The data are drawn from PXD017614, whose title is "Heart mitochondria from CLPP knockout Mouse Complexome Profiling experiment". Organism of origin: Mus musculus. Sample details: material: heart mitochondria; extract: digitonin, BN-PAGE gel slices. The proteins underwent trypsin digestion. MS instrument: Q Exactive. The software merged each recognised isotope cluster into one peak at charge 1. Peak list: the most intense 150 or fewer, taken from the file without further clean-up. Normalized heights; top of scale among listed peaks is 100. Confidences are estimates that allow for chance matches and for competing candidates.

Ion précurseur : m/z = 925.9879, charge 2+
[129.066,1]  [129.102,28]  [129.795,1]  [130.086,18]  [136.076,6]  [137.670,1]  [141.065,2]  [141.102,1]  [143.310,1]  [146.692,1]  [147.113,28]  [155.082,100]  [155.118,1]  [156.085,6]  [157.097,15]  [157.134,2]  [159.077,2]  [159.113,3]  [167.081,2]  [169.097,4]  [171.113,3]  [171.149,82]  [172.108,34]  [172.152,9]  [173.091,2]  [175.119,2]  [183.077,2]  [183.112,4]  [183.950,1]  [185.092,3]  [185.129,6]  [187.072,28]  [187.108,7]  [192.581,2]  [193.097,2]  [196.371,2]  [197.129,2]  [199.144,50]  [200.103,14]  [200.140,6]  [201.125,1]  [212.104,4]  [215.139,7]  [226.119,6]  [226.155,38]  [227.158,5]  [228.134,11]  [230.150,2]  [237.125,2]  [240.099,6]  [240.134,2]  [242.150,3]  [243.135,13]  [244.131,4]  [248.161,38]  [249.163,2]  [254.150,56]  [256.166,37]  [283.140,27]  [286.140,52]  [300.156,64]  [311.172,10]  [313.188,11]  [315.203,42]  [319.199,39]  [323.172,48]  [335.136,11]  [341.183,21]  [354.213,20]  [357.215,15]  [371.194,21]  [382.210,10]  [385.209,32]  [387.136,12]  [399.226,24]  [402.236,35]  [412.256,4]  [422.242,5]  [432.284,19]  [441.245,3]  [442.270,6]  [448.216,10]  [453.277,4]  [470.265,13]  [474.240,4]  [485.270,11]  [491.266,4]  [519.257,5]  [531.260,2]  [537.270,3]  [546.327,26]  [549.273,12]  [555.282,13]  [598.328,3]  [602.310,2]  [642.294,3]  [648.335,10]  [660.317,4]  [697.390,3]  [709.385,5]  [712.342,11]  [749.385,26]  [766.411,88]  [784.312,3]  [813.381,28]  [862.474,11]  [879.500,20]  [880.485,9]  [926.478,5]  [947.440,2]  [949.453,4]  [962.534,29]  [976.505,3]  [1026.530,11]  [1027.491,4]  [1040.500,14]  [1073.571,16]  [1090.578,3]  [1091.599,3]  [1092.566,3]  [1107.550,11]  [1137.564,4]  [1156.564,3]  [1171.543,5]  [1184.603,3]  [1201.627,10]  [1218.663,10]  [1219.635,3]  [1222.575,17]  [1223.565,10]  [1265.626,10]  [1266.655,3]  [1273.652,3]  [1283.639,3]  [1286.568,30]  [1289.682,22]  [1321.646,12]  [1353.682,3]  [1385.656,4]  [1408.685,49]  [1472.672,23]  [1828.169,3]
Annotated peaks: 129.102 [y1-H2O] | 130.086 [y1-NH3] | 136.076 [imm(Y)] | 147.113 [y1] | 171.149 [a2] | 172.152 [a2 13C] | 199.144 [b2] | 230.150 [y2-H2O] | 248.161 [y2] | 249.163 [y2 13C] | 256.166 [b3] | 286.140 [internal-VGE] | 300.156 [internal-GEL] | 313.188 [internal-LAQ] | 319.199 [y3] | 335.136 [internal-GYN] | 357.215 [a4] | 371.194 [internal-GELA] | 385.209 [b4] | 399.226 [internal-VGEL] | 432.284 [y4] | 441.245 [internal-LAQQ] | 448.216 [internal-IGYN] | 546.327 [y5] | 697.390 [b7] | 709.385 [y6] | 749.385 [y7-NH3] | 766.411 [y7] | 862.474 [y8-NH3] | 879.500 [y8] | 962.534 [y9-CH4SO] | 1026.530 [y9] | 1137.564 [y10-NH3] | 1265.626 [y11-NH3] | 1289.682 [y12-CH4SO] | 1353.682 [y12]
Suggested sequence: VVGELAQQM[+15.9949]IGYNLATK
Match confidence: 99%
Cleavages seen: 14 of 16 | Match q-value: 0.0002 | Species: Mus musculus